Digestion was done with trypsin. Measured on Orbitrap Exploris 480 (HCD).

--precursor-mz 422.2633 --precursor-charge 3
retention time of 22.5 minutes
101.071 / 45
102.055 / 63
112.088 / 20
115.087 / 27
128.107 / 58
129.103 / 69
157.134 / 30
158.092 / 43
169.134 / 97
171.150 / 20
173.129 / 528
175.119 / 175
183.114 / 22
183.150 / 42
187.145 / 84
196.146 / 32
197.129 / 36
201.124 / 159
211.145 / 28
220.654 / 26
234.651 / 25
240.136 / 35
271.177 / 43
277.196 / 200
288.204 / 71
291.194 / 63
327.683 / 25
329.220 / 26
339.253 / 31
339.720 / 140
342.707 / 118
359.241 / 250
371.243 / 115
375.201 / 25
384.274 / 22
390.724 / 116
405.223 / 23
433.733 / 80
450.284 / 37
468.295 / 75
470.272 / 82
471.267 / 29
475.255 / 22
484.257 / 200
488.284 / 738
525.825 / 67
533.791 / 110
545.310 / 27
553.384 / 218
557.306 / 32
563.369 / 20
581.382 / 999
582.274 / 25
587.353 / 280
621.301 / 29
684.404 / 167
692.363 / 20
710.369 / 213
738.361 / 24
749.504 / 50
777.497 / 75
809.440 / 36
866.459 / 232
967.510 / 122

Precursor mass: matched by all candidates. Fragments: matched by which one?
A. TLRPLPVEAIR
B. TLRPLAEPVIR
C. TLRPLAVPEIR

A (TLRPLPVEAIR). How many b and y ions match? 15 for A, 10 for B and 10 for C.

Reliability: 99%
Annotation:
102.055: imm E
112.088: imm R-NH3
158.092: y1-NH3
175.119: y1
183.150: internal-PL-CO
187.145: a2
197.129: b2-H2O
211.145: internal-PL
234.651: b4²⁺
271.177: y2-NH3
288.204: y2
291.194: b5²⁺
339.720: b6²⁺
342.707: y6²⁺
359.241: y3
371.243: b3
450.284: b4-H2O
468.295: b4
470.272: y4-H2O
488.284: y4
525.825: y9²⁺
553.384: a5
563.369: b5-H2O
581.382: b5
587.353: y5
684.404: y6
749.504: a7
777.497: b7